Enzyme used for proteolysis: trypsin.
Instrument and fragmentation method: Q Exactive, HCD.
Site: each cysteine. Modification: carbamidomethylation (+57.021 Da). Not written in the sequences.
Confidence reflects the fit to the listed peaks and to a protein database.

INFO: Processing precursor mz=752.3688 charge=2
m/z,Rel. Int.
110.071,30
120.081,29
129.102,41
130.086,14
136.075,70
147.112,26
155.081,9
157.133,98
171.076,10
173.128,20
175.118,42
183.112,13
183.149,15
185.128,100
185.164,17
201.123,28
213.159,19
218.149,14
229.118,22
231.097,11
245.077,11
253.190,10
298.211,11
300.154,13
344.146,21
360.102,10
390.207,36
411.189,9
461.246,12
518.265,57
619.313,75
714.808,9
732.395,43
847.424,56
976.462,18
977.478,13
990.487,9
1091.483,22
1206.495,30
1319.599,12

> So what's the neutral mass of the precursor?
The expression (m/z − 1.00728) × 2 evaluates to 1502.723 Da.

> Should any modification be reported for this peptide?
Nope.

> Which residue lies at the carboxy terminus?
Arginine, R.

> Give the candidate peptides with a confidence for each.
LALDDEDLTGASQR [0.99]

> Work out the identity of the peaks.
175.118	y1
390.207	y3
461.246	y4
518.265	y5
619.313	y6
732.395	y7
847.424	y8
976.462	y9
1091.483	y10
1319.599	y12
185.128	b2
298.211	b3
157.133	a2
201.123	internal LD-CO
229.118	internal LD
245.077	internal DE
300.154	internal ALD
360.102	internal DDE

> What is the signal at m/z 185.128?
Identity of m/z 185.128: b2 - the first 2 residues (LA), charge 1+.

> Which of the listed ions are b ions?
b2 and b3.

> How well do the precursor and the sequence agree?
theoretical_mz=752.3679; error=+1.2 ppm.

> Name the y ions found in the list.
y1, y3, y4, y5, y6, y7, y8, y9, y10 and y12.